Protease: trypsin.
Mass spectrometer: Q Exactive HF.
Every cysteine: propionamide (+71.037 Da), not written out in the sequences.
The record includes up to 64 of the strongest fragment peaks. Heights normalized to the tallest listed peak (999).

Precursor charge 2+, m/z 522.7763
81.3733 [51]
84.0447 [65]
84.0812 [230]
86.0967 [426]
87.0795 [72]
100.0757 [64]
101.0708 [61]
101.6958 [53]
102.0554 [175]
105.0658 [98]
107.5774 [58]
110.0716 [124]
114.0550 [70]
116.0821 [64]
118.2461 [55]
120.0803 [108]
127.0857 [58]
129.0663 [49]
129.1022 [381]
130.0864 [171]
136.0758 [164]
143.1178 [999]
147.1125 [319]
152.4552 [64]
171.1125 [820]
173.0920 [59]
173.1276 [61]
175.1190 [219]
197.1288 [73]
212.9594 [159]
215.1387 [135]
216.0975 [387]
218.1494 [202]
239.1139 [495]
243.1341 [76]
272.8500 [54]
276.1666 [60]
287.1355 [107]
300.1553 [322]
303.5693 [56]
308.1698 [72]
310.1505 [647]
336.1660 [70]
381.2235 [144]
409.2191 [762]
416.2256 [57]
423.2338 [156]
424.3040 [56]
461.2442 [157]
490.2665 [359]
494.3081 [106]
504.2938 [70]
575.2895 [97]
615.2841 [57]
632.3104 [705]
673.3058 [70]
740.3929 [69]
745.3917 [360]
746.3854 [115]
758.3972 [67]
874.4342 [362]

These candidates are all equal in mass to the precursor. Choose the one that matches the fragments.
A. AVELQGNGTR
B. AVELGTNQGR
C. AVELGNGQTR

C. Matched b and y ion counts: 7 for A, 7 for B and 9 for C.

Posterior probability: 99%
Assigned peaks:
y1	175.1190
y2	276.1666
y4	461.2442
y5	575.2895
y6	632.3104
y7	745.3917
y8	874.4342
b2	171.1125
b3	300.1553
y6-NH3	615.2841
a2	143.1178
int(GQT)	287.1355
immonium E-H2O	84.0447
immonium L/I	86.0967
immonium Q	101.0708
immonium E	102.0554